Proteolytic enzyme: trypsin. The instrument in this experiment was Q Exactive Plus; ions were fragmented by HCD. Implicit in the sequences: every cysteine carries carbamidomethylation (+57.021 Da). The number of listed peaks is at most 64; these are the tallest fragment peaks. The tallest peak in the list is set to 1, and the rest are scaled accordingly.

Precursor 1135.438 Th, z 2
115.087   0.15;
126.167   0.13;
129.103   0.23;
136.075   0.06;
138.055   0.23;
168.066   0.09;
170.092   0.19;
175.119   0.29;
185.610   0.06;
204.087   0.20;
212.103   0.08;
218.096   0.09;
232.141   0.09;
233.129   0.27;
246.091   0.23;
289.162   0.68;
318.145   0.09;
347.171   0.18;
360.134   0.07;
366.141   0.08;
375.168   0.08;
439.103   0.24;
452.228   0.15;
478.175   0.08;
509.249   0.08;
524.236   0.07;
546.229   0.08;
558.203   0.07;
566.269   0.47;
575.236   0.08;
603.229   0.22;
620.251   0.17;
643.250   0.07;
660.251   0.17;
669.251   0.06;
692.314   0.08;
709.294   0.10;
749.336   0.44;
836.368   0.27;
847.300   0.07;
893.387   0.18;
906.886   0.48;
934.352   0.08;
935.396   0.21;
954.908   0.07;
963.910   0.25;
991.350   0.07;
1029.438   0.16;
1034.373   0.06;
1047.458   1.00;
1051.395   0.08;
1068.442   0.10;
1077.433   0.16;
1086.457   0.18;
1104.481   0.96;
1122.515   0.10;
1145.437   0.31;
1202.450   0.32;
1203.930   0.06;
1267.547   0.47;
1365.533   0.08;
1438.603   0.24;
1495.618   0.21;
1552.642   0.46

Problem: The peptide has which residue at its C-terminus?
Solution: That is arginine (R).

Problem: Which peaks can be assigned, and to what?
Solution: {"y13-H3PO4": 1047.46, "y14-H3PO4": 1104.48, "y3": 289.16, "y21-H3PO4^2+": 906.89, "y6": 566.27, "y15-H3PO4": 1267.55, "y19-H3PO4": 1552.64, "y9-H3PO4": 749.34, "y14": 1202.45, "y13": 1145.44, "y1": 175.12, "y10-H3PO4": 836.37, "y23-H3PO4^2+": 963.91, "y17-H3PO4": 1438.60, "b2": 246.09, "b6-NH3": 603.23, "y18-H3PO4": 1495.62, "y22-H3PO4^2+": 935.40, "y11-H3PO4": 893.39, "p-H3PO4^2+": 1086.46, "b7-NH3": 660.25, "b6": 620.25, "y24-H3PO4^2+": 1029.44, "y4": 452.23, "a2": 218.10, "y2": 232.14, "GPY internal": 318.15, "b11-NH3": 1051.40, "y8-H3PO4": 692.31, "y10": 934.35, "y5": 509.25, "y15": 1365.53, "PYGGGN internal": 546.23, "GGP internal": 212.10, "GGPY internal": 375.17, "y9": 847.30, "y13-H3PO4^2+": 524.24, "b4": 360.13, "immonium Y": 136.08}

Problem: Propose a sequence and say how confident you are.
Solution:
- NMGGPYGGGNYGPGGSGGS(ph)GGYGGR | 0.99

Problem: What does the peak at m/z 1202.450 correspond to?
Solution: The ion y14 accounts for m/z 1202.450: the last 14 residues (GPGGSGGSGGYGGR), charge 1+.